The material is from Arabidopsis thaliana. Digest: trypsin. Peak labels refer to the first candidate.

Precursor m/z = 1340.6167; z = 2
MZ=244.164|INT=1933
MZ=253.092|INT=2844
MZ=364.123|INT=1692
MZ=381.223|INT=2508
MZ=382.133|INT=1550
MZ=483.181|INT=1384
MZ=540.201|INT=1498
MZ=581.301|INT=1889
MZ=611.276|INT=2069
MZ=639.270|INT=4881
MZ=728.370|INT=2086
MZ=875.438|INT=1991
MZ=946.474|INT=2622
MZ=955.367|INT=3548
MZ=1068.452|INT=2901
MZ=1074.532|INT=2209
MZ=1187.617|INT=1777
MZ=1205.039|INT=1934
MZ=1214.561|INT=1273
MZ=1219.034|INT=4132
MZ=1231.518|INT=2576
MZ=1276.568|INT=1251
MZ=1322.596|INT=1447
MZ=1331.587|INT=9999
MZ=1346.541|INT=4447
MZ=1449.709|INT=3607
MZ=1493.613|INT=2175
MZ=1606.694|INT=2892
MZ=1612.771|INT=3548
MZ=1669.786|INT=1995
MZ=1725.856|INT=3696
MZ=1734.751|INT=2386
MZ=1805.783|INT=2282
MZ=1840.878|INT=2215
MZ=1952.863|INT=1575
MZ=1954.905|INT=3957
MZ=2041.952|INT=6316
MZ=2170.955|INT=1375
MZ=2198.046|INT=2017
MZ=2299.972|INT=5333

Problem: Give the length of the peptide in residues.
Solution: Length: 23 residues.

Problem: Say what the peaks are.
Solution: y2 +PK 244.164 | y3 +H 381.223 | y5 +AE 581.301 | y6 +F 728.370 | y7 +F 875.438 | y8 +A 946.474 | y9 +Q 1074.532 | y10 +L 1187.617 | y12 +DF 1449.709 | y13 +Y 1612.771 | y14 +L 1725.856 | y15 +D 1840.878 | y17 +SN 2041.952 | y19 +GV 2198.046 | y21 2+ +ET 1214.561 | b2 +HD 253.092 | b3 +E 382.133 | b4 +T 483.181 | b5 +G 540.201 | b6 +V 639.270 | b9 +SND 955.367 | b10 +L 1068.452 | b11 +Y 1231.518 | b12 +D 1346.541 | b13 +F 1493.613 | b14 +L 1606.694 | b15 +Q 1734.751 | b16 +A 1805.783 | b17 +F 1952.863 | b19 +FA 2170.955 | b21 2+ +EH 1219.034 | b3-H2O 364.123 | a6 611.276

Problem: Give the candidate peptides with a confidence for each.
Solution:
#1 HDETGVSNDLYDFLQAFFAEHPK - 99%